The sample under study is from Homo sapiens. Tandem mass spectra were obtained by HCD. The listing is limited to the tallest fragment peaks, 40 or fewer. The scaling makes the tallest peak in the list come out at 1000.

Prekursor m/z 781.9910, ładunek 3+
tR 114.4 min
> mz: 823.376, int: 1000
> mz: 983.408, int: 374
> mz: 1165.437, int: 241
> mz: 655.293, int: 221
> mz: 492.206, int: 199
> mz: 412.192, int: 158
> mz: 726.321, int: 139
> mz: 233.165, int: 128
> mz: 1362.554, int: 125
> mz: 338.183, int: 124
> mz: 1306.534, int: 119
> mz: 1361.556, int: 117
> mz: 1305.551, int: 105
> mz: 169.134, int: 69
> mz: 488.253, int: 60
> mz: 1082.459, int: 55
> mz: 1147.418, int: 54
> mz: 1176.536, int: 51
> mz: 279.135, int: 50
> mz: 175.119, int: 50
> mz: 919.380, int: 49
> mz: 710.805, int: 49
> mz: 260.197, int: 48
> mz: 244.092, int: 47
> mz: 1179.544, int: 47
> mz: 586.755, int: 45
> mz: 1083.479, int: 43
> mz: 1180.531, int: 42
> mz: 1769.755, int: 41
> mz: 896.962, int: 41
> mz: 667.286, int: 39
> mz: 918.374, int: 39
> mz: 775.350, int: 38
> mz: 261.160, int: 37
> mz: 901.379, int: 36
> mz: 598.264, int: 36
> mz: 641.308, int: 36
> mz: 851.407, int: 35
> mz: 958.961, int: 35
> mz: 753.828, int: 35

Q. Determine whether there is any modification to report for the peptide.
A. Yes. To report: carbamidomethylation on C9 and carbamidomethylation on C13.

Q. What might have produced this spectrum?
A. YGWTDHSAC[+57.0215]SPVC[+57.0215]PAGMEYR (confidence 99%)

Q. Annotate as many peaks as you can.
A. y7 = 823.38; y8 = 983.41; b10 = 1165.44; y5 = 655.29; y8++ = 492.21; y7++ = 412.19; y6 = 726.32; b12 isotope = 1362.55; y2 = 338.18; b12 = 1361.56; b10-H2O = 1147.42; y1 = 175.12; b8 = 918.37; y4 = 598.26

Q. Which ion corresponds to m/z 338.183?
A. m/z 338.183 is due to y2, that is, the last 2 residues (YR), charge 1+.